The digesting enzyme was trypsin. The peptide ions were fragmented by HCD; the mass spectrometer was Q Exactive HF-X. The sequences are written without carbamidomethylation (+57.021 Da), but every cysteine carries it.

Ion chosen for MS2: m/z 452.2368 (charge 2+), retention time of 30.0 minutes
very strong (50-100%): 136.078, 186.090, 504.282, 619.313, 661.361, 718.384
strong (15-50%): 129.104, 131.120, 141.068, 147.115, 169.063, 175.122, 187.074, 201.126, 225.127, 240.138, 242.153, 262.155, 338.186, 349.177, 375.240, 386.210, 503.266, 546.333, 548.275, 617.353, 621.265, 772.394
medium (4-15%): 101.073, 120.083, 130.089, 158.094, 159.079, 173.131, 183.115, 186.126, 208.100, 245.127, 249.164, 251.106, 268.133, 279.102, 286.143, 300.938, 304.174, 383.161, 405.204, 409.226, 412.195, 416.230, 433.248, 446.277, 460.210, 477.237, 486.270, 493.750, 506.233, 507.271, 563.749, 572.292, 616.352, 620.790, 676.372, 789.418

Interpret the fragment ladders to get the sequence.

A neutral mass of 902.459 Da follows from the precursor at m/z 452.2368 with charge 2+.

y series read C-terminus first; origin at water plus a proton (19.018):
y1 175.122: +156.104 = R
y2 262.155: +87.033 = S
y3 375.240: +113.085 = L/I
y4 504.282: +129.042 = E
y5 619.313: +115.031 = D
y6 718.384: +99.071 = V
The gap from the last y ion to the whole peptide (MH+) is 185.08, which corresponds to a gap (could be A + N, or G + Q, in either order)

Result: [gap 185.08]VDELSR, incomplete where a mass is shown. Any L could be I.

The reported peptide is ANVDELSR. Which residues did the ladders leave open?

185.08: AN, 185.080 by calculation
Calculated mass 902.446 Da; observed 902.459 Da.

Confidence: high, 99%
Matched peaks:
mz,ion
186.090,b2
619.313,y5
504.282,y4
718.384,y6
169.063,b2-17
375.240,y3
175.122,y1
262.155,y2
158.094,a2
268.133,b3-17
383.161,b4-17
486.270,y4-18
245.127,y2-17